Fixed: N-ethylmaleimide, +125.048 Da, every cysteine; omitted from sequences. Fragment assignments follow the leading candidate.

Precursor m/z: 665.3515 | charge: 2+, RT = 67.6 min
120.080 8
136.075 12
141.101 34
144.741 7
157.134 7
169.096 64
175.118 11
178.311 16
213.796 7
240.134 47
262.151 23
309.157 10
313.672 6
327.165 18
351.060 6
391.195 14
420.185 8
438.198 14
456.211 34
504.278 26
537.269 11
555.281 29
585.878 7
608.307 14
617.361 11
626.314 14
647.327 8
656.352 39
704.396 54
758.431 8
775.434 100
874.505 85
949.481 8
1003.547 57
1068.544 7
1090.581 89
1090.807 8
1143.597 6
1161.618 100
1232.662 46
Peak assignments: [(175.118, "y1 +R"), (262.151, "y2 +S"), (391.195, "y3 +E"), (504.278, "y4 +L"), (617.361, "y5 +I"), (704.396, "y6 +S"), (775.434, "y7 +A"), (874.505, "y8 +V"), (1003.547, "y9 +E"), (1090.581, "y10 +S"), (1161.618, "y11 +A"), (1232.662, "y12 +A"), (169.096, "b2 +PA"), (240.134, "b3 +A"), (327.165, "b4 +S"), (456.211, "b5 +E"), (555.281, "b6 +V"), (626.314, "b7 +A"), (1068.544, "b11"), (1143.597, "y11-H2O"), (309.157, "b4-H2O"), (438.198, "b5-H2O"), (537.269, "b6-H2O"), (608.307, "b7-H2O"), (141.101, "a2"), (656.352, "p-H2O^2")]
Call: PAASEVASILESR
Probability: 0.99
Close rivals: none close
Modified residues: none; Theoretical neutral mass: 1328.6936 Da; Mass error: -3.9 ppm; Matched intensity: 89%; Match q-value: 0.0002; Measured neutral mass: 1328.688 Da

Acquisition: Species listed for the study: Yarrowia lipolytica and Rhodotorula toruloides. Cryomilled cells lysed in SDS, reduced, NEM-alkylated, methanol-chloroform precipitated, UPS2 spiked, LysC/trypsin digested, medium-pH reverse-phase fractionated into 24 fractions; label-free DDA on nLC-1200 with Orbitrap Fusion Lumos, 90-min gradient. The sample: strain: IFO0880; material: cells; method: label-free data-dependent acquisition, Orbitrap Fusion Lumos. The peptides come from proteins digested with trypsin. Spectra were acquired by HCD fragmentation.